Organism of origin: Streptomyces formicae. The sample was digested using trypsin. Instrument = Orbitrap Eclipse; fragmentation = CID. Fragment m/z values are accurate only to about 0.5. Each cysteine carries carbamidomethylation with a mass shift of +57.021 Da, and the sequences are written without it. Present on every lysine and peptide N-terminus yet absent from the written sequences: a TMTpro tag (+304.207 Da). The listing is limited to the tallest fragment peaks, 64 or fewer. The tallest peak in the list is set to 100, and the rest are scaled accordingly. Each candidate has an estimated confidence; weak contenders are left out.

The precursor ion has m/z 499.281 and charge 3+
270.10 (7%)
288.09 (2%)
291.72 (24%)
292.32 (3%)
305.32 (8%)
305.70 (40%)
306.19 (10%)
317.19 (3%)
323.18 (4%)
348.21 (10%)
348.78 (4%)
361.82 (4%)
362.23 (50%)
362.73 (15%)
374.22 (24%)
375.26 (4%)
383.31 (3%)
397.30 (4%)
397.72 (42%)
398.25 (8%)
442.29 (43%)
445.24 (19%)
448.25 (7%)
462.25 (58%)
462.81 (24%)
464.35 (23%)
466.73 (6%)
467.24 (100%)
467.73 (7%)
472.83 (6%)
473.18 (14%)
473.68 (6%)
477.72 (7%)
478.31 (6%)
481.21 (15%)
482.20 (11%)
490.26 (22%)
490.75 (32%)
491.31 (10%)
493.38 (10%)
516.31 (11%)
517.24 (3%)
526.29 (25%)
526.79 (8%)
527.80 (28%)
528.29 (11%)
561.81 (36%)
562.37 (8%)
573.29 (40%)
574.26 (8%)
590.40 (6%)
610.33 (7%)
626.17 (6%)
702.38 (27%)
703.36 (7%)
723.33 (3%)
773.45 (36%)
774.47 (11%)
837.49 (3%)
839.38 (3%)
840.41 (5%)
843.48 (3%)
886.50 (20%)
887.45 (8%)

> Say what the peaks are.
317.19 y3 +AAR, 374.22 y4 +G, 445.24 y5 +A, 516.31 y6 +A, 573.29 y7 +G, 702.38 y8 +E, 773.45 y9 +A, 886.50 y10 +I, 527.80 y12²⁺ +PA, 442.29 b1 +H, 610.33 b3 +PA, 305.70 b3²⁺, 362.23 b4²⁺ +I, 397.72 b5²⁺ +A, 462.25 b6²⁺ +E, 490.75 b7²⁺ +G, 526.29 b8²⁺ +A, 561.81 b9²⁺ +A, 590.40 b10²⁺ +G, 493.38 prec-H2O³⁺, 375.26 y4+i, 517.24 y6+i, 574.26 y7+i, 703.36 y8+i, 774.47 y9+i, 887.45 y10+i

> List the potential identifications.
HPAIAEGAAGAAR
Estimated probability: 99%

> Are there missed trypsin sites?
The peptide contains none.

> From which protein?
8-amino-7-oxononanoate synthase (KY5_0381c, A0A291Q0Z3), residues 59 to 71.

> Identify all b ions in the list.
b1, b3, b4, b5, b6, b7, b8, b9 and b10.

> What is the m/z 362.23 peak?
m/z 362.23 represents b4²⁺, namely the first 4 residues (HPAI), charge 2+.